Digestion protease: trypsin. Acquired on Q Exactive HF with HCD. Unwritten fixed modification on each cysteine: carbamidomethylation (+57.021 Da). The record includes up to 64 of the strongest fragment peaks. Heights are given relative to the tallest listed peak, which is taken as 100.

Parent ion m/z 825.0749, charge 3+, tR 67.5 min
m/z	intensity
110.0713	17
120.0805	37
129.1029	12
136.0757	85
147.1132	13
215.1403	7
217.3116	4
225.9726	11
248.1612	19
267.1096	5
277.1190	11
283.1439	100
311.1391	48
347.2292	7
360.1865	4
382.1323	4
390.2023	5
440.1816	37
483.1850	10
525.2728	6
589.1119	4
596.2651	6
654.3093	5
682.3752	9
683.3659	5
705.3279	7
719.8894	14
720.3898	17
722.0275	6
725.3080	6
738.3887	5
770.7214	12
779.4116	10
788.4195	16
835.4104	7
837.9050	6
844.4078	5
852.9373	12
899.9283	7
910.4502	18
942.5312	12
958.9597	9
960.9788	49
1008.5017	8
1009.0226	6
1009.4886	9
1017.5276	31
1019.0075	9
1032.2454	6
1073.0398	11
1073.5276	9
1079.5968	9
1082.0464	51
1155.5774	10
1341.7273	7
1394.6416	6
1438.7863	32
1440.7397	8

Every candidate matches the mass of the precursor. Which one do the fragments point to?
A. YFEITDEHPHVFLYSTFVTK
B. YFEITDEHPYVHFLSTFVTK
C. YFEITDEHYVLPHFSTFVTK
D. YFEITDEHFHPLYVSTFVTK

YFEITDEHPYVHFLSTFVTK, labeled B. Ion matches (b and y): 17 for A, 20 for B, 16 for C and 16 for D.

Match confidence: near certain, 99%
Fragment matches: 147.1132 (y1), 248.1612 (y2), 347.2292 (y3), 682.3752 (y6), 942.5312 (y8), 1079.5968 (y9), 1341.7273 (y11), 1438.7863 (y12), 719.8894 (y12^2), 788.4195 (y13^2), 852.9373 (y14^2), 910.4502 (y15^2), 960.9788 (y16^2), 1017.5276 (y17^2), 1082.0464 (y18^2), 1155.5774 (y19^2), 770.7214 (y19^3), 311.1391 (b2), 440.1816 (b3), 654.3093 (b5), 1394.6416 (b11), 129.1029 (y1-H2O), 779.4116 (y13-H2O^2), 1008.5017 (y17-H2O^2), 1009.0226 (y17-NH3^2), 1073.0398 (y18-H2O^2), 1073.5276 (y18-NH3^2), 283.1439 (a2), 215.1403 (internal IT), 267.1096 (internal EH), 277.1190 (internal FE), 390.2023 (internal FEI), 483.1850 (internal TDEH), 110.0713 (Imm-H), 120.0805 (Imm-F), 136.0757 (Imm-Y), 720.3898 (y12^2 iso1)